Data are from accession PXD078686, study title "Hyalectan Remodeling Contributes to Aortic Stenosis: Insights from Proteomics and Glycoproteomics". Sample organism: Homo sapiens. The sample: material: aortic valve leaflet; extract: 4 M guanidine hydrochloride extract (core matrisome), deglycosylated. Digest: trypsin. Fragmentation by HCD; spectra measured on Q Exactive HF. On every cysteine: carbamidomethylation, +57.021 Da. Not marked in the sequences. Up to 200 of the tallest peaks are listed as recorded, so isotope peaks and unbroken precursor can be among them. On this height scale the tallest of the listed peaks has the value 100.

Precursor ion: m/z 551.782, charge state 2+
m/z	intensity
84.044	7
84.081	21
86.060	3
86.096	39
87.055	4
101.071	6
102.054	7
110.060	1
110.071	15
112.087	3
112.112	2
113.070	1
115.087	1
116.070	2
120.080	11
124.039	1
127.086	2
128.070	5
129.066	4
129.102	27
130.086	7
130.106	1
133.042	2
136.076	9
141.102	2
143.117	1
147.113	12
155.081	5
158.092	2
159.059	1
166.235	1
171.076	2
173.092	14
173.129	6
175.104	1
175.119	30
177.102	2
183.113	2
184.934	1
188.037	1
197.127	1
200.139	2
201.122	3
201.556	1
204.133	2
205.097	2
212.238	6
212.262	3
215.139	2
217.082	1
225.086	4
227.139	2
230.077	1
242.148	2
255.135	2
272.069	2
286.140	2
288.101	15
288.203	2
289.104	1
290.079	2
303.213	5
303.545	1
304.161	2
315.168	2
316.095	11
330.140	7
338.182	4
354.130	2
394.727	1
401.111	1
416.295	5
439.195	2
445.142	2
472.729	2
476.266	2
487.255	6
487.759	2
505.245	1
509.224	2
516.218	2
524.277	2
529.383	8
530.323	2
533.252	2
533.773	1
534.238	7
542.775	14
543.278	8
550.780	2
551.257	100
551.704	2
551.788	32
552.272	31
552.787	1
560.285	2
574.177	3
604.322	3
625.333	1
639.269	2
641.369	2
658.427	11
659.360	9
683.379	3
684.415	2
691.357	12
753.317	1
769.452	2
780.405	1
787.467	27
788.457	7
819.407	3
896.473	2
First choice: [+26.0157]-ECEEIIRK, fairly confident
Mods: an acetaldehyde adduct on the N-terminus | Monoisotopic mass: 1101.5488 Da | Intensity explained: 35% | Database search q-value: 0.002 | Neutral mass: 1101.549 Da
Labelled peaks: immonium E-H2O at 84.04, immonium K-NH3 at 84.08, immonium L/I at 86.10, immonium E at 102.05, immonium R-NH3 at 112.09, a1 at 128.07, y1-H2O at 129.10, y1-NH3 at 130.09, y1-H2O 13C at 130.11, immonium C(cam) at 133.04, y1 at 147.11, a2 at 288.10, a2 13C at 289.10, y2 at 303.21, b2 at 316.10, y3 at 416.30, b3 at 445.14, y4 at 529.38, p-H2O^2 at 542.78, p-H2O^2 13C at 543.28, b4 at 574.18, y5 at 658.43, y6-H2O at 769.45, y6 at 787.47